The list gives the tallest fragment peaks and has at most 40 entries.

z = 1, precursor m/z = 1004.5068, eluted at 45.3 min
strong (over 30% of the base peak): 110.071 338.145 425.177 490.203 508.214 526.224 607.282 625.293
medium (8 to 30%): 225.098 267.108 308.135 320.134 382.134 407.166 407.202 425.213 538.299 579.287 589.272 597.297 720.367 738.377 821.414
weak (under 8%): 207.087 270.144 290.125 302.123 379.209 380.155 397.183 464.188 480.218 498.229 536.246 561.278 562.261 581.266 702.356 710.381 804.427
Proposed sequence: AEHSTVITF
Assignment confidence: 99%
Modifications: none | Calculated monoisotopic mass: 1003.4975 Da | Error: +2.1 ppm | Matched intensity: 73% | Observed mass: 1003.500 Da
Peak labels: 110.07 is immonium H, 207.09 is internal HS-H2O, 225.10 is internal HS, 267.11 is internal EH, 338.15 is b3, 397.18 is a4, 407.17 is b4-H2O, 425.18 is b4, 425.21 is internal HSTV, 498.23 is a5, 508.21 is b5-H2O, 526.22 is b5, 597.30 is a6, 607.28 is b6-H2O, 625.29 is b6, 710.38 is a7, 720.37 is b7-H2O, 738.38 is b7, 804.43 is y7, 821.41 is b8-H2O

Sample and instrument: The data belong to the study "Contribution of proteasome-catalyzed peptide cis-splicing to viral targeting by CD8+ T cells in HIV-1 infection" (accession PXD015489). Taxonomy: Homo sapiens. The spectra come from peptides that were not subjected to protease digestion. The experiment used Orbitrap Fusion Lumos as its mass spectrometer.